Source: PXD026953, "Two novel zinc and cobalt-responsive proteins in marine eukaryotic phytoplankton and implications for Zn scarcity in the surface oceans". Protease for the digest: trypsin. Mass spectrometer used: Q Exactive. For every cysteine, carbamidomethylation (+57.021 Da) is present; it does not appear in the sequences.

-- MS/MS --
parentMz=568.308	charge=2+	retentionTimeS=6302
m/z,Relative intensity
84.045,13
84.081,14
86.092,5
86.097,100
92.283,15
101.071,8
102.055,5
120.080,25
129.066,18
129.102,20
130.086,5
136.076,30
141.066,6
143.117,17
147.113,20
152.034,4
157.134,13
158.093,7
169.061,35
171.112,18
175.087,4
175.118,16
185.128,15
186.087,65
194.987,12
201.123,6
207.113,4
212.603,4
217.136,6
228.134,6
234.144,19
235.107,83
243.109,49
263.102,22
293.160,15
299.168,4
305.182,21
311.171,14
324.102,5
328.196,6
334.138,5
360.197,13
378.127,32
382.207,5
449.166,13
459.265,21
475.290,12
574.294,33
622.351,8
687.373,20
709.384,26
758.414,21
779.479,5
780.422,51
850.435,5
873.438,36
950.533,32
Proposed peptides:
1. GQGIASFGLASK [99%]
Modified residues: none
Molecular formula: C50H82N14O16
Explained intensity: 63%
Bond coverage: 9 of 11
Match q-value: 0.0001
Observed mass: 1134.601 Da
Order not shown by the fragments: G1-Q2, G8-L9
Matched peaks: 86.097: immonium L/I; 235.107: internal SF; 186.087: b2; 780.422: y8; 243.109: b3; 169.061: b2-NH3; 950.533: y10; 709.384: y7; 120.080: immonium F; 305.182: y3; 129.102: y1-H2O; 147.113: y1; 234.144: y2; 171.112: internal GI; 143.117: internal GI-CO; 185.128: internal IA; 84.081: immonium K-NH3; 157.134: internal IA-CO; 84.045: immonium Q-NH3; 475.290: y5; 101.071: immonium Q; 622.351: y6; 158.093: a2; 130.086: y1-NH3; 382.207: y8-NH3 2+; 207.113: internal SF-CO
Likely co-fragmented peptide: DFDALDVANR (2+, m/z 568.27): 175.118: y1; 263.102: b2; 360.197: y3; 378.127: b3; 449.166: b4; 459.265: y4; 574.294: y5; 687.373: y6; 758.414: y7; 873.438: y8